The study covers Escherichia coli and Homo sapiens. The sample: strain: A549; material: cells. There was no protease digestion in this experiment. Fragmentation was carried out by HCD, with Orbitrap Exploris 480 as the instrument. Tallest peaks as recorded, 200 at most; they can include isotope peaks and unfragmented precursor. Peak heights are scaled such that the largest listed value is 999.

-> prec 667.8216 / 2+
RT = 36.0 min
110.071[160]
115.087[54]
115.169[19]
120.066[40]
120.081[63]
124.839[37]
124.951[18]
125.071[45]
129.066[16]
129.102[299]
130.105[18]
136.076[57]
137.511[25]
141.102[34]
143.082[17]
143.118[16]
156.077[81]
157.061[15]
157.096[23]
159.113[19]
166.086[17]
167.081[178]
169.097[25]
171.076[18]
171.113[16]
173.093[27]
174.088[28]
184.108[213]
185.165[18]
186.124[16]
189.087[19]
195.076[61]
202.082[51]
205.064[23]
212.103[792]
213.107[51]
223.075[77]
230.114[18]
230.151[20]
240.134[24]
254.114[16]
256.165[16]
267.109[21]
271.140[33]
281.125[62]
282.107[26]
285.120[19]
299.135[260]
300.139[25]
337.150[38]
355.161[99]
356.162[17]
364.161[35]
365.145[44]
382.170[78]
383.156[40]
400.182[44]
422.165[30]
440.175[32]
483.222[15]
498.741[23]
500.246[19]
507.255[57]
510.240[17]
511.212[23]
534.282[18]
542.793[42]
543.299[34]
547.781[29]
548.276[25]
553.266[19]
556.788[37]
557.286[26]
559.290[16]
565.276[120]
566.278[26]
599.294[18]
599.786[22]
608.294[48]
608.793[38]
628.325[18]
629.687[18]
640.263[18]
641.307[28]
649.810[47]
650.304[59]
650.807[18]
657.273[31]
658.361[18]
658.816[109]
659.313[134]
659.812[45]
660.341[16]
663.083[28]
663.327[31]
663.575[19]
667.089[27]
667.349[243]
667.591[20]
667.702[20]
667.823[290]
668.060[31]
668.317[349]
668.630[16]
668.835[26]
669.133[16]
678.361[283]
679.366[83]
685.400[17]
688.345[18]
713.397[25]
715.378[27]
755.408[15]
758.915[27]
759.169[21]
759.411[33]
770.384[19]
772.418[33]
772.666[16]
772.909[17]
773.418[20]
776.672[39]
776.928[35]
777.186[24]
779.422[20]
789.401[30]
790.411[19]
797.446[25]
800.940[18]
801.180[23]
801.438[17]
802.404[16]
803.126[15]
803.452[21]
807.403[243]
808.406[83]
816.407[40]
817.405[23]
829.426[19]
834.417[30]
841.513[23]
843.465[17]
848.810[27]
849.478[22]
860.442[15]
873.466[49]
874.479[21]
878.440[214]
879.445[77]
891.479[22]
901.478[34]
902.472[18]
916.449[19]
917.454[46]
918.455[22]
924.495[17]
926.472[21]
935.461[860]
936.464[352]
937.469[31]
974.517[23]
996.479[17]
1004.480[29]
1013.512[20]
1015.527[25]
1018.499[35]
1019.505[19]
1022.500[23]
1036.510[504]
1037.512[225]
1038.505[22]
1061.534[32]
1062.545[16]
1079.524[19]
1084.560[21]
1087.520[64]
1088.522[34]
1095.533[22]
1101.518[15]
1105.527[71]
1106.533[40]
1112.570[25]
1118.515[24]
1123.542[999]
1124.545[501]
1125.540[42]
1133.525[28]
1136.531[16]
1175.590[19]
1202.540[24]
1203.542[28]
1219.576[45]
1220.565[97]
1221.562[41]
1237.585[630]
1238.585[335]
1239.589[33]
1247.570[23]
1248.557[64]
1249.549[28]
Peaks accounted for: 120.066 -> y1 | 129.066 -> GA internal | 171.076 -> ST-18 internal | 174.088 -> NS-28 internal | 184.108 -> a2 | 189.087 -> ST internal | 195.076 -> b2-17 | 202.082 -> NS internal | 205.064 -> y2-18 | 212.103 -> b2 | 213.107 -> b2 13C | 223.075 -> y2 | 230.114 -> TGA internal | 271.140 -> a3 | 281.125 -> b3-18 | 282.107 -> b3-17 | 299.135 -> b3 | 300.139 -> b3 13C | 382.170 -> b4-18 | 383.156 -> b4-17 | 400.182 -> b4 | 440.175 -> b5-17 | 498.741 -> b10-17^2+ | 507.255 -> b10^2+ | 511.212 -> b6-17 | 547.781 -> b11-18^2+ | 553.266 -> y11-18^2+ | 556.788 -> b11^2+ | 557.286 -> b11^2+ 13C | 565.276 -> y5 | 566.278 -> y5 13C | 599.786 -> b12-17^2+ | 608.294 -> b12^2+ | 608.793 -> b12^2+ 13C | 640.263 -> b7-17 | 658.816 -> p-18^2+ | 659.313 -> p-17^2+ | 659.812 -> p-17^2+ 13C | 667.823 -> p^2+ | 678.361 -> y6 | 679.366 -> y6 13C | 807.403 -> y7 | 808.406 -> y7 13C | 878.440 -> y8 | 879.445 -> y8 13C | 917.454 -> y9-18 | 918.455 -> y9-18 13C | 926.472 -> b9 | 935.461 -> y9 | 936.464 -> y9 13C | 937.469 -> y9 13C2 | 996.479 -> b10-17 | 1018.499 -> y10-18 | 1019.505 -> y10-18 13C | 1036.510 -> y10 | 1037.512 -> y10 13C | 1105.527 -> y11-18 | 1106.533 -> y11-18 13C | 1112.570 -> b11 | 1123.542 -> y11 | 1124.545 -> y11 13C | 1125.540 -> y11 13C2 | 1219.576 -> y12-18 | 1220.565 -> y12-17 | 1221.562 -> y12-17 13C | 1237.585 -> y12 | 1238.585 -> y12 13C | 1239.589 -> y12 13C2
Plausible peptides:
  PNSTGAEIRSVCT [near certain]
Precursor error: -0.7 ppm
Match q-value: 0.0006
From protein: 26S proteasome regulatory subunit 7 (PSMC2, P35998)
Residues: 378-390
Taxon: Homo sapiens
Measured neutral mass: 1333.629 Da
Stretches of unproven order: none